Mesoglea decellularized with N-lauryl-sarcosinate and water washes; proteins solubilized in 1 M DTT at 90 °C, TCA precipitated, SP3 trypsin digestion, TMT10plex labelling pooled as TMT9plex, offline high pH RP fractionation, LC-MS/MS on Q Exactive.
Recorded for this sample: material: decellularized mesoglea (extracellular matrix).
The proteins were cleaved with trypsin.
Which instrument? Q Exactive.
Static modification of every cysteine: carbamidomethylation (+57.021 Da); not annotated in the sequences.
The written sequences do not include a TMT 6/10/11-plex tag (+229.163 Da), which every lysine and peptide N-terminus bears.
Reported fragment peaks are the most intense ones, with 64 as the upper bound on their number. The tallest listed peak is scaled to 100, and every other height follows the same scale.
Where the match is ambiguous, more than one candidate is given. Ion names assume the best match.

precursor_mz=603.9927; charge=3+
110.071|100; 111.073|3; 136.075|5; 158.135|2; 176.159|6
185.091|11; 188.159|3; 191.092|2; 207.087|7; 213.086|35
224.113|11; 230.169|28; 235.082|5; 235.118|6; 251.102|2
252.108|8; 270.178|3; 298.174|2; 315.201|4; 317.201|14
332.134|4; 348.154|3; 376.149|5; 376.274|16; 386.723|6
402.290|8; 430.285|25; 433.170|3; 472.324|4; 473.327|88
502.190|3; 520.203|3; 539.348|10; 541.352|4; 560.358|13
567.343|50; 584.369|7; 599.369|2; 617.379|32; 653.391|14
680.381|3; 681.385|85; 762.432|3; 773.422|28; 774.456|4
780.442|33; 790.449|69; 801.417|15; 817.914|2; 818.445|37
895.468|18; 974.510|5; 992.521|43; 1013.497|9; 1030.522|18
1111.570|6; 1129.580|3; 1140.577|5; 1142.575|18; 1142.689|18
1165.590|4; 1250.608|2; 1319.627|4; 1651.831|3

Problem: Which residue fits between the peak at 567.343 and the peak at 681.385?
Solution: With a residue mass of 114.043, asparagine (N) matches the gap of 114.042.

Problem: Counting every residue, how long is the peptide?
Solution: The peptide has 12 residues.

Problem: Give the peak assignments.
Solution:
376.27  y1
473.33  y2
560.36  y3
617.38  y4
780.44  y5
895.47  y6
992.52  y7
1129.58  y8
317.20  b1
430.29  b2
567.34  b3
681.39  b4
818.45  b5
1030.52  b7
1250.61  b9
599.37  y4-H2O
762.43  y5-H2O
974.51  y7-H2O
1111.57  y8-H2O
801.42  b5-NH3
1013.50  b7-NH3
1319.63  b10-H2O
402.29  a2
539.35  a3
653.39  a4
790.45  a5
185.09  internal SP
213.09  internal PD
224.11  internal HN-CO
235.12  internal HP
252.11  internal HN
376.15  internal PDY
433.17  internal PDYG
520.20  internal PDYGS
110.07  imm H
136.08  imm Y
230.17  tag ion
111.07  imm H isotope

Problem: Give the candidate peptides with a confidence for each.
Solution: {"SIHNHPDYGSPK": "near certain, 99%"}

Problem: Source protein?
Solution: Peptidase S1 domain-containing protein (NEMVEDRAFT_v1g109239, A7S8Y5), residues 79 to 90.